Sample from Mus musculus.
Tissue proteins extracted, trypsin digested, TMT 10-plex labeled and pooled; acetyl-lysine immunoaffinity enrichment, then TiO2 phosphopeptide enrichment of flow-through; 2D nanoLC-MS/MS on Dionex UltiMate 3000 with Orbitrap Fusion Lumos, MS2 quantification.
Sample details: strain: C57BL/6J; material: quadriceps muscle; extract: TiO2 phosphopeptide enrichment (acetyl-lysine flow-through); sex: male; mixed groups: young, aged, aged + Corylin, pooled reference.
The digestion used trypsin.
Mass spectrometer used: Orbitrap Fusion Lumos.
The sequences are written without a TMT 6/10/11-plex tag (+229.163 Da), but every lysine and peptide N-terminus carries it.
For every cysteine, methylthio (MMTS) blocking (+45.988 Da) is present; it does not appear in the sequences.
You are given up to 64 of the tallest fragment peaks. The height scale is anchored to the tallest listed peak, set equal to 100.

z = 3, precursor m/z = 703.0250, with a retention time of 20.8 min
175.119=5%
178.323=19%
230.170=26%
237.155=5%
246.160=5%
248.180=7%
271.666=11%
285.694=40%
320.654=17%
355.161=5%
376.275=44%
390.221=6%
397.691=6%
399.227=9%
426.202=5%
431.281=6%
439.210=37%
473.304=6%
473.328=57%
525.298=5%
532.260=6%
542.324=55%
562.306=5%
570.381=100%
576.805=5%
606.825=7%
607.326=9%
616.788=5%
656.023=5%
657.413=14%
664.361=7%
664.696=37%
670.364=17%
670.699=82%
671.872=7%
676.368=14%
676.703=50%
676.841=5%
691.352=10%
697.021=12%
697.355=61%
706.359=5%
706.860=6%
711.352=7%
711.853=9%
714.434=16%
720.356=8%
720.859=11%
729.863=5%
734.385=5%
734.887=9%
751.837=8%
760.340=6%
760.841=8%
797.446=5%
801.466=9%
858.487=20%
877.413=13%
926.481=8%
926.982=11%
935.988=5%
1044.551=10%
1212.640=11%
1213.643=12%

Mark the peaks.
376.28 = y1; 473.33 = y2; 570.38 = y3; 285.69 = y3 2+; 657.41 = y4; 714.43 = y5; 801.47 = y6; 858.49 = y7; 1044.55 = y9; 1212.64 = y11; 606.83 = y11 2+; 734.39 = y14 2+; 473.30 = b2; 237.16 = b2 2+; 320.65 = b3 2+; 397.69 = b5 2+; 532.26 = b8 2+; 542.32 = b3-H3PO4; 271.67 = b3-H3PO4 2+; 797.45 = b6-H3PO4; 877.41 = b6-H2O; 399.23 = b6-H3PO4 2+; 439.21 = b6-H2O 2+; 676.84 = b13-H3PO4 2+; 720.36 = b14-H3PO4 2+; 760.34 = b14-H2O 2+; 670.36 = parent-H3PO4 3+; 697.02 = parent-H2O 3+; 697.36 = parent-NH3 3+; 355.16 = internal PAGE; 230.17 = tag ion; 607.33 = y11 2+ 13C; 720.86 = b14-H3PO4 2+ 13C; 734.89 = y14 2+ 13C; 760.84 = b14-H2O 2+ 13C; 1213.64 = y11 13C

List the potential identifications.
SRS(+79.97)PGTPAGEGSGSPPK
Reliability: confident, 98%